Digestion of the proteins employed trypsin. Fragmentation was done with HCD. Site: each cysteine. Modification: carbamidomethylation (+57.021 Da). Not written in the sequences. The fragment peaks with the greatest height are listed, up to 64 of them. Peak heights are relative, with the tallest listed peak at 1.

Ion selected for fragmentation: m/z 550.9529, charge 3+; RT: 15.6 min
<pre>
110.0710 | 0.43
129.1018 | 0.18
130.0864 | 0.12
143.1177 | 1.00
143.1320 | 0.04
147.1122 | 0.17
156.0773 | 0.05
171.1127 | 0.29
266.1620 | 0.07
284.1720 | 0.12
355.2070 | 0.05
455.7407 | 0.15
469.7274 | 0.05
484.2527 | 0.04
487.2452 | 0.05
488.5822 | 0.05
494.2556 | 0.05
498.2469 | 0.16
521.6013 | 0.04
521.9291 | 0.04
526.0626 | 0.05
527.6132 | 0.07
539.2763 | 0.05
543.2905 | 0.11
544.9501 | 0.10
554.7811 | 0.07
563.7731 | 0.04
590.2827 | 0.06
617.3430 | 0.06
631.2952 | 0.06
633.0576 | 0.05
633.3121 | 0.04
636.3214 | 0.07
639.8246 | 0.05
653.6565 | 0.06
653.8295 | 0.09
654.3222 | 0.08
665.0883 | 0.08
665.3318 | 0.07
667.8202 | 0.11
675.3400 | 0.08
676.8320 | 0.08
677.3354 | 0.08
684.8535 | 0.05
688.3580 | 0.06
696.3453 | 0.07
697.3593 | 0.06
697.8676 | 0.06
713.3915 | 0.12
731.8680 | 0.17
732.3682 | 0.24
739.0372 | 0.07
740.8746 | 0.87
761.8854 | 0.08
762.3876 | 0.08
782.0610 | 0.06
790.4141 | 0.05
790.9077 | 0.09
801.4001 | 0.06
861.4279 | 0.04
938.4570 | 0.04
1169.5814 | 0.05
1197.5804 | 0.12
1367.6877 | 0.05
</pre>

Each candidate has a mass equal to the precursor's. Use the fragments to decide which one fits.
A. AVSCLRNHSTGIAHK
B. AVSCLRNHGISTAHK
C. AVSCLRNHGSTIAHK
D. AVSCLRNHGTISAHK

B - AVSCLRNHGISTAHK. The b and y ions that match come to 14 for A, 16 for B, 14 for C and 14 for D.

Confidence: firm, 99%
Explained peaks: 143.12: a2, 740.87: y13^2, 110.07: immonium H, 171.11: b2, 732.37: y13-17^2, 129.10: y1-18, 147.11: y1, 731.87: y13-18^2, 498.25: b9^2, 130.09: y1-17, 713.39: y7, 284.17: y2, 543.29: y5, 544.95: precursor-18^3, 675.34: b13-18^2, 266.16: y2-18, 554.78: b10^2, 697.87: y12^2 13C, 697.36: y12^2, 688.36: y12-18^2, 801.40: b7, 617.34: y11^2, 469.73: b8^2, 355.21: y3, 639.82: b12-18^2, 494.26: y13^3, 790.41: y14^2, 1367.69: b13, 938.46: b8